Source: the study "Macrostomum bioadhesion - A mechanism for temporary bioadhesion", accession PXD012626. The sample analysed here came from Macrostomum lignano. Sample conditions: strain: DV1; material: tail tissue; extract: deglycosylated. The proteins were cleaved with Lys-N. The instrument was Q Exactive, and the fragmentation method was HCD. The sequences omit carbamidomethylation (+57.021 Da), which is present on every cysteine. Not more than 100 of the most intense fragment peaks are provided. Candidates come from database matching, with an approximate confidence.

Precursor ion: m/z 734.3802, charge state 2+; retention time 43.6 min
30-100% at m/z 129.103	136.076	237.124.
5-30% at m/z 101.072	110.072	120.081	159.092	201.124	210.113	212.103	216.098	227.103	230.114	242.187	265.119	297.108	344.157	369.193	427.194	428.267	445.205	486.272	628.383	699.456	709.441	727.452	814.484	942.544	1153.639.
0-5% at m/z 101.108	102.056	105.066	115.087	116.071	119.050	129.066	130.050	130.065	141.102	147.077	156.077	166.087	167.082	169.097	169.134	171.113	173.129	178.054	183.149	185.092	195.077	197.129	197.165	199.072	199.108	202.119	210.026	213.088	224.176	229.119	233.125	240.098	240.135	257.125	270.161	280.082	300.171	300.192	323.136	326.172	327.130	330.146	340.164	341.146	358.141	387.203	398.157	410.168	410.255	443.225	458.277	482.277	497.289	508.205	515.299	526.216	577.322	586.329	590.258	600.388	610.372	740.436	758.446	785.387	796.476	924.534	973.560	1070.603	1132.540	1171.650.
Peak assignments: 297.108 is y2 +YD, 398.157 is y3 +T, 526.216 is y4 +Q, 242.187 is b2 +KL, 428.267 is b3 +W, 515.299 is b4 +S, 628.383 is b5 +L, 727.452 is b6 +V, 814.484 is b7 +S, 942.544 is b8 +Q, 1070.603 is b9 +Q, 1171.650 is b10 +T, 586.329 is b10++, 508.205 is y4-H2O, 224.176 is b2-H2O, 410.255 is b3-H2O, 497.289 is b4-H2O, 610.372 is b5-H2O, 709.441 is b6-H2O, 796.476 is b7-H2O, 924.534 is b8-H2O, 1153.639 is b10-H2O, 577.322 is b10-H2O++, 101.108 is a1, 600.388 is a5, 699.456 is a6, 173.129 is int(SL-CO), 201.124 is int(SL), 202.119 is int(QT-CO), 212.103 is int(QT-H2O), 216.098 is int(SQ), 230.114 is int(QT), 237.124 is int(TY-CO), 257.125 is int(QQ), 265.119 is int(TY), 300.171 is int(LW), 300.192 is int(SLV), 344.157 is int(SQQ), 369.193 is int(LWS-H2O), 387.203 is int(LWS), 443.225 is int(VSQQ), 445.205 is int(SQQT), 486.272 is int(WSLV), 101.072 is imm(Q), 136.076 is imm(Y), 159.092 is imm(W)
What it could be:
1) KLWSLVSQQTYD	0.99
Precursor mass error: +3.6 ppm
Explained intensity: 67%
Cleavages seen: 9 of 11
Neutral mass: 1466.746 Da